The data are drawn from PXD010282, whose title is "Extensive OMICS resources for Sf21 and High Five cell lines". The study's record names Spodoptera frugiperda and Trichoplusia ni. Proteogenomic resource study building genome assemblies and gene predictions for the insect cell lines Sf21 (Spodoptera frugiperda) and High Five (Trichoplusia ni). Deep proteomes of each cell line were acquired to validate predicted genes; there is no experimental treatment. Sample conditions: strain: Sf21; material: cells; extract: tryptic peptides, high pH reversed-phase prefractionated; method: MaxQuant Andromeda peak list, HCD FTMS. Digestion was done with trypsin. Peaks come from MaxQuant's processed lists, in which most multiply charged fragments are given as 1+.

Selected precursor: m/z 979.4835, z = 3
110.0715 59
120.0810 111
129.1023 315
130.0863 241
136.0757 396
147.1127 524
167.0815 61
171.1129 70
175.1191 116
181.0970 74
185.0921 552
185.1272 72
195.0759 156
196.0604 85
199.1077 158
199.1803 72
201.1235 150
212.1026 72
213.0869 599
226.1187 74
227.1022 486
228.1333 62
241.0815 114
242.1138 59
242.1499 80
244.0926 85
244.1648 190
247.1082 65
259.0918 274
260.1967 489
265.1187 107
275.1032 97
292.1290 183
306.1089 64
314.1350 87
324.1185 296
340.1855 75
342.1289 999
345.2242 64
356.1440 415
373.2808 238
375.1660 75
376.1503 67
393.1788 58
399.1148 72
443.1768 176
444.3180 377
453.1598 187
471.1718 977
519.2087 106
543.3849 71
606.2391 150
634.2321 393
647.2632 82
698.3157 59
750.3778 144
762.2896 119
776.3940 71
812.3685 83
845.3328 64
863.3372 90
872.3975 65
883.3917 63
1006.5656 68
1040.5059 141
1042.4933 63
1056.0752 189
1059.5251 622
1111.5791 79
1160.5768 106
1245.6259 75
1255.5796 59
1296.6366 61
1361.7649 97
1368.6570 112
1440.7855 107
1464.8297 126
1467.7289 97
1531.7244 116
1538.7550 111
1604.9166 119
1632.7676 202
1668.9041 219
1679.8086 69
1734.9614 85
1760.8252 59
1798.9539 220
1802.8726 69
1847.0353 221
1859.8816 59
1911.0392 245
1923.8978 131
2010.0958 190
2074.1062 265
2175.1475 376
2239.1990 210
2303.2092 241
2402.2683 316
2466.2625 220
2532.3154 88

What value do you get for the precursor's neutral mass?
2935.429 Da, which is the difference m/z − 1.00728 multiplied by 3.

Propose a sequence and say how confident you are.
DPEEYQTYLESRPPNM[+15.9949]ELNAVALIK
Estimated confidence: 0.99
Other candidates: none found

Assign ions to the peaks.
y1 at 147.1127, y2 at 260.1967, y3 at 373.2808, y4 at 444.3180, y5 at 543.3849, y15 at 1668.9041, y17 at 1911.0392, y18 at 2074.1062, y19 at 2175.1475, y20 at 2303.2092, y21 at 2466.2625, b2 at 213.0869, b3 at 342.1289, b4 at 471.1718, b5 at 634.2321, b6 at 762.2896, b7 at 863.3372, y1-18 at 129.1023, y1-17 at 130.0863, y15-64 at 1604.9166, y17-64 at 1847.0353, y18-64 at 2010.0958, y20-64 at 2239.1990, y21-64 at 2402.2683, b2-18 at 195.0759, b3-18 at 324.1185, b4-18 at 453.1598, b7-18 at 845.3328, a2 at 185.0921, a3 at 314.1350, a4 at 443.1768, a5 at 606.2391, internal AV at 171.1129, internal AL at 185.1272, internal PE-28 at 199.1077, internal PN at 212.1026, internal PE at 227.1022, internal LN at 228.1333, internal EE-18 at 241.0815, internal AVA at 242.1499, internal TY-18 at 247.1082, internal EE at 259.0918, internal TY at 265.1187, internal YQ at 292.1290, internal PEE at 356.1440, internal YQT-18 at 375.1660, internal YQT at 393.1788, internal PEEY at 519.2087, internal PEEYQ at 647.2632, internal PPNM[+15.9949]EL at 698.3157, Imm-Y at 136.0757

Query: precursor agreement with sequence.
+0.5 ppm, based on a calculated m/z of 979.4831.

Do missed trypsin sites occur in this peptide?
It has none.

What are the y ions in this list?
y1, y2, y3, y4, y5, y15, y17, y18, y19, y20 and y21.